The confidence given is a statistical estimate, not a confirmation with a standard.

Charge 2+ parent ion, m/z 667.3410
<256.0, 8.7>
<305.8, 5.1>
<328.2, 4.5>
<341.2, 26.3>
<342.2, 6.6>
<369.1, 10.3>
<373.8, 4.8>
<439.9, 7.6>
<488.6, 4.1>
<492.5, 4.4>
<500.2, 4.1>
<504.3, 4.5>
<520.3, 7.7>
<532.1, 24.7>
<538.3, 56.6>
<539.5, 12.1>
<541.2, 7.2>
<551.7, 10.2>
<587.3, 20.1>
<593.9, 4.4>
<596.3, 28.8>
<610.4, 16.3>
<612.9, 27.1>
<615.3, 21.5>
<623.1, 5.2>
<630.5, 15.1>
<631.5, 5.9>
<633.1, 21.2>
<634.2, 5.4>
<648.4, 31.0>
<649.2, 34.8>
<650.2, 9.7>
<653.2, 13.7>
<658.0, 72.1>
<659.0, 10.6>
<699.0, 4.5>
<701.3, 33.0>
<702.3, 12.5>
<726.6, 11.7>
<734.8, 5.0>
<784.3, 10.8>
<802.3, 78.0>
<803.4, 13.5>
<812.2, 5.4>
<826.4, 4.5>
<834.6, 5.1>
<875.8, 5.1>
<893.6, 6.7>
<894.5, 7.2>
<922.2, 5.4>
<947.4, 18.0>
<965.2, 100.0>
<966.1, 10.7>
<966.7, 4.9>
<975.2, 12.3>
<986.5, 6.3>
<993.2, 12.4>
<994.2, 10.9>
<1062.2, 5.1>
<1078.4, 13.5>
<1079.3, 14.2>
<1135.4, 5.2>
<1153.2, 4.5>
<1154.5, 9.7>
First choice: AALIYTC(+57.02)TVC(+57.02)R(+6.02) (0.99)
Mods: carbamidomethylation on C7, carbamidomethylation on C10 and a heavy SILAC label on R11
Calculated mass: 1332.6626 Da
Share of listed intensity explained: 54%
From protein: Zinc finger protein 706 (Znf706, Q9D115)
Protein positions: 35-45
Organism: Mus musculus
Order not shown by the fragments: T8-V9
Peak labels: 256.0 is b_3, 341.2 is a_4 or y_2, 369.1 is b_4, 532.1 is b_5, 541.2 is y_4, 596.3 is y_9 2+, 615.3 is b_6-H2O, 633.1 is b_6, 634.2 is b_6 iso1, 658.0 is precursor-H2O 2+, 701.3 is y_5, 702.3 is y_5 iso1, 784.3 is y_6-H2O, 802.3 is y_6, 803.4 is y_6 iso1, 965.2 is y_7, 966.1 is y_7 iso1, 975.2 is b_9-H2O, 993.2 is b_9, 1078.4 is y_8, 1135.4 is b_10-H2O, 1153.2 is b_10

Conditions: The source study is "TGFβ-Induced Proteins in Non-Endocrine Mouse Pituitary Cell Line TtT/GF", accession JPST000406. Source species: Mus musculus. The sample: strain: TtT/GF; material: cultured cells; silac mix: vehicle (light) and SB431542 TGFβ receptor I inhibitor (heavy); fraction: fraction 23. Proteins were subjected to digestion with trypsin. Spectra were acquired on LTQ Orbitrap. Expect fragment mass errors of up to 0.5 m/z.